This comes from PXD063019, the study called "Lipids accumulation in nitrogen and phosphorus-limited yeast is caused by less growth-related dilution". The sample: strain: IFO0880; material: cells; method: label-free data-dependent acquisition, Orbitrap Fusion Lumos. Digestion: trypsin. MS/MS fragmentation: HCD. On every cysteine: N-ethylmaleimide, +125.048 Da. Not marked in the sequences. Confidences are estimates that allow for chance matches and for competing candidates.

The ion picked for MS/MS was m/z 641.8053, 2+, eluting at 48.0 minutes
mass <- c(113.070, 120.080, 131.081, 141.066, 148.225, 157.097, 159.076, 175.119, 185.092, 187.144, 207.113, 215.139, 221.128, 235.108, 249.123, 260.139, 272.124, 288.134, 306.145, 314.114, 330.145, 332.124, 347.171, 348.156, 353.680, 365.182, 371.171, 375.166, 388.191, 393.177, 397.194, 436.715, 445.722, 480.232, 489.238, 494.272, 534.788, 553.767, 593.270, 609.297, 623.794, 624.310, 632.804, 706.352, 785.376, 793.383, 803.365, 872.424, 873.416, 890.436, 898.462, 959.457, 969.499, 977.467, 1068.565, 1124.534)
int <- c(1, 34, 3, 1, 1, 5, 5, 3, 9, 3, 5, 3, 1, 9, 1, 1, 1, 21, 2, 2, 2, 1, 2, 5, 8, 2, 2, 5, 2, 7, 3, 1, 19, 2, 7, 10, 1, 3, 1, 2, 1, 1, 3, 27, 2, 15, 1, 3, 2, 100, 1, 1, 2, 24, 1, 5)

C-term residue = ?
Arginine (R).

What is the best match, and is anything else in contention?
{"GTFSPSPDTFAR": "99%"}

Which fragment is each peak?
y1 = 175.119 | y4 = 494.272 | y5 = 609.297 | y6 = 706.352 | y6++ = 353.680 | y7 = 793.383 | y7++ = 397.194 | y8 = 890.436 | y8++ = 445.722 | y9 = 977.467 | y9++ = 489.238 | y10 = 1124.534 | b2 = 159.076 | b3 = 306.145 | b4 = 393.177 | y7-H2O++ = 388.191 | y8-H2O = 872.424 | y8-NH3 = 873.416 | y8-H2O++ = 436.715 | y9-H2O = 959.457 | y9-H2O++ = 480.232 | y10-H2O++ = 553.767 | b2-H2O = 141.066 | b3-H2O = 288.134 | b4-H2O = 375.166 | a2 = 131.081 | a4 = 365.182 | p-H2O++ = 632.804 | int(SP-CO) = 157.097 | int(SP) = 185.092 | int(FS-CO) = 207.113 | int(TF-CO) = 221.128 | int(FS) = 235.108 | int(TF) = 249.123 | int(SPS) = 272.124 | imm(F) = 120.080

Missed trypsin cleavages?
No missed sites.

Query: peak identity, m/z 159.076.
The annotation at m/z 159.076 is b2, which stands for the first 2 residues (GT), charge 1+.